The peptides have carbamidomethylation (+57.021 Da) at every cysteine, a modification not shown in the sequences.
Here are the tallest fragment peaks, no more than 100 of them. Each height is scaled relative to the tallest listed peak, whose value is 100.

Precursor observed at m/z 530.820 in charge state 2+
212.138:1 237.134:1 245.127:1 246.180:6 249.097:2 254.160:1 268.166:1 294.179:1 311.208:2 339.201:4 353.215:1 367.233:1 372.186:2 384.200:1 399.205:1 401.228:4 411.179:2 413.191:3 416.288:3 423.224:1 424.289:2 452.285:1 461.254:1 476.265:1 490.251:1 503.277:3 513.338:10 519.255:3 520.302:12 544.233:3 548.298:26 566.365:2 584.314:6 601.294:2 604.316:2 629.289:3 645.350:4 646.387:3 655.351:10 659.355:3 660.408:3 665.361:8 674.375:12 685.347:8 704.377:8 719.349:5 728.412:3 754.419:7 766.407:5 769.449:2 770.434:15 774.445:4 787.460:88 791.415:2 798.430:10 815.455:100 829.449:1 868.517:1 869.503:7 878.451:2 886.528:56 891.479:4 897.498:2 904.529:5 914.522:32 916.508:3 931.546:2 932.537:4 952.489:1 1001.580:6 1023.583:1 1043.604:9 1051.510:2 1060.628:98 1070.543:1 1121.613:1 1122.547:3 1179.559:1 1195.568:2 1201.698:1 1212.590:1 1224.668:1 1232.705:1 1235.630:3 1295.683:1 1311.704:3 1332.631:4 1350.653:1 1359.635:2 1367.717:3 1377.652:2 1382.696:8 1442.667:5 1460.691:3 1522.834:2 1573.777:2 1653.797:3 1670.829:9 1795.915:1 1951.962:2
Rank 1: RPFFPGLVK (99%)
Theoretical neutral mass: 1059.6229 Da
Intensity explained: 66%
Cleavages seen: 7 of 8
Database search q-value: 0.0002
Neutral mass: 1059.625 Da
Termini: one end was not made by the enzyme
Assigned peaks: 237.134 (b(2)-NH3), 246.180 (y(2)), 254.160 (b(2)), 268.166 (int(PGL)), 367.233 (int(PGLV)), 384.200 (b(3)-NH3), 401.228 (b(3)), 416.288 (y(4)), 513.338 (y(5)), 520.302 (a(4)), 548.298 (b(4)), 645.350 (b(5)), 659.355 (int(PFFPGL)), 660.408 (y(6)), 685.347 (b(6)-NH3), 787.460 (a(7)), 798.430 (b(7)-NH3), 815.455 (b(7)), 886.528 (a(8)), 897.498 (b(8)-NH3), 904.529 (y(8)), 914.522 (b(8)), 1060.628 (precursor)

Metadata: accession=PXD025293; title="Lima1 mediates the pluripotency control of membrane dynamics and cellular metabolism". The specimen is from Mus musculus. Sample details: treatment: proximity-dependent biotinylation of Lima1 interactors; extract: anti-biotin antibody enrichment of biotinylated peptides. Protease for the digest: trypsin. Instrument of acquisition: timsTOF Pro. Peaks come from MaxQuant's processed lists, in which most multiply charged fragments are given as 1+.